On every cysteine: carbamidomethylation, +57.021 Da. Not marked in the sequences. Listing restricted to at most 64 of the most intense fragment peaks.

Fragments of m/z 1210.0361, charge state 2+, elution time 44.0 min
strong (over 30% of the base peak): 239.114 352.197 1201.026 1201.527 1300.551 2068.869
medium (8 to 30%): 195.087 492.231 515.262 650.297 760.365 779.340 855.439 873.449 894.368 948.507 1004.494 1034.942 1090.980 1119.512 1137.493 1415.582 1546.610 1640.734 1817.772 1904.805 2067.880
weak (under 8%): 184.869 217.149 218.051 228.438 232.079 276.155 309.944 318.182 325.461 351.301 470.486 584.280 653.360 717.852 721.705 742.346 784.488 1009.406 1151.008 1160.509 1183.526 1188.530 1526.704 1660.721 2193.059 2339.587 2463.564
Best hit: THIYSGTLMDYKDDEGTSEEK 99%
Modified residues: none; Explained intensity: 82%; Observed mass: 2418.058 Da; Stretches of unproven order: T1-H2, G6-T7, G16-T17, S18-E19, E20-K21
Peak assignments: 239.114 is b2, 276.155 is y2, 352.197 is b3, 492.231 is y4, 515.262 is b4, 584.280 is b5-H2O, 650.297 is y6, 742.346 is b7-H2O, 760.365 is b7, 779.340 is y7, 855.439 is b8-H2O, 873.449 is b8, 894.368 is y8, 1004.494 is b9, 1009.406 is y9, 1090.980 is y19++, 1119.512 is b10, 1137.493 is y10, 1151.008 is y20-NH3++, 1201.026 is p-H2O++, 1201.527 is p-NH3++, 1300.551 is y11, 1415.582 is y12, 1546.610 is y13, 1640.734 is b14, 1817.772 is y16, 1904.805 is y17, 2067.880 is y18, 2068.869 is y18 isotope

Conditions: The origin of the sample is Homo sapiens. Cleaved with trypsin. Precursors were fragmented using HCD.